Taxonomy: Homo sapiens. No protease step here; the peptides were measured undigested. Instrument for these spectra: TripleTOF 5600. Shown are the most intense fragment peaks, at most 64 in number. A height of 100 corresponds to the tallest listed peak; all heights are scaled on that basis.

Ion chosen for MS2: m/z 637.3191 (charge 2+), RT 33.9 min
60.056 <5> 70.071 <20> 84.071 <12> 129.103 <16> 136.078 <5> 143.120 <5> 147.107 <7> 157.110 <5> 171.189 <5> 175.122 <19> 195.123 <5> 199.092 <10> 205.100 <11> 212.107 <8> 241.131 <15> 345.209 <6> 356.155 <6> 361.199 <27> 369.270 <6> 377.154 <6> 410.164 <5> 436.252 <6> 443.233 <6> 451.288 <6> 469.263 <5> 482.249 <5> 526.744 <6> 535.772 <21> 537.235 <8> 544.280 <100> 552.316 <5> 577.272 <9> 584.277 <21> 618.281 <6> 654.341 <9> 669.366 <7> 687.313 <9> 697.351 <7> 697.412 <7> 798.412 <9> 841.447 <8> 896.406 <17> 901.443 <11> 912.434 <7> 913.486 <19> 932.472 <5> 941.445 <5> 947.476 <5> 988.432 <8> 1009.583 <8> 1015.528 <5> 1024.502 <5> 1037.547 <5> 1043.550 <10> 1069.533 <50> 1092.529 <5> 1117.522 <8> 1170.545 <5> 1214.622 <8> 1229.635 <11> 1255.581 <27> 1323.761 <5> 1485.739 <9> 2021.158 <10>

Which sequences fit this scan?
RESPNITDRW (prob. 99%)

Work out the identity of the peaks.
205.100 [y1], 361.199 [y2], 577.272 [y4], 901.443 [y7], 1117.522 [y9], 584.277 [b5], 697.351 [b6], 798.412 [b7], 1069.533 [b9], 356.155 [b3-NH3], 896.406 [b8-NH3], 669.366 [a6]

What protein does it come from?
Isoleucine--tRNA ligase, cytoplasmic (IARS1, P41252), residues 686 to 695.